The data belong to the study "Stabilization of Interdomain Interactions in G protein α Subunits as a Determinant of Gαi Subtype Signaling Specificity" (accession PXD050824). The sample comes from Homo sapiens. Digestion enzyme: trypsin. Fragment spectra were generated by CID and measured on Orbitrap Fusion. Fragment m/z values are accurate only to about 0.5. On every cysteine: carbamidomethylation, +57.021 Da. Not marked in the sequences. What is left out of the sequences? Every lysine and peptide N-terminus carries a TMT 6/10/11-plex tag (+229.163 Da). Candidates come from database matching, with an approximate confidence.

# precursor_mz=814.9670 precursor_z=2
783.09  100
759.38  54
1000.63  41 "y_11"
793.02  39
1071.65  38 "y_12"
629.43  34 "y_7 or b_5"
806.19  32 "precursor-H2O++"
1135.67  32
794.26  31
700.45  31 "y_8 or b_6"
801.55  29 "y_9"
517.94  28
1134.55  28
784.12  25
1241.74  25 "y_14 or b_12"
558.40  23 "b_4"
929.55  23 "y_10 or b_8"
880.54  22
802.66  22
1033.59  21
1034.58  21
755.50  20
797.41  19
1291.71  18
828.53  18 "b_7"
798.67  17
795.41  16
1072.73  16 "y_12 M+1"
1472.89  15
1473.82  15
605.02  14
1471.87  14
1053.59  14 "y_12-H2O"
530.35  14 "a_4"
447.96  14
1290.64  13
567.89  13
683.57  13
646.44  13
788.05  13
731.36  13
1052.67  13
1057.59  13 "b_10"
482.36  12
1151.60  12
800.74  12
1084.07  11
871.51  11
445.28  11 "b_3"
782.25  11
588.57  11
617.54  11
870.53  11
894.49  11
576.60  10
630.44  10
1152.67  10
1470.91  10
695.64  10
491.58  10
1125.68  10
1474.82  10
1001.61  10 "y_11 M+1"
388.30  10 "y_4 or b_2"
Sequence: GTGIAAQTAGIAAAAR
Assignment confidence: very high
Other possibilities: none
Mass error: -0.9 ppm | Intensity explained: 30% | Protein match: Small ribosomal subunit protein uS11m (MRPS11, P82912) | Position in protein: 123-138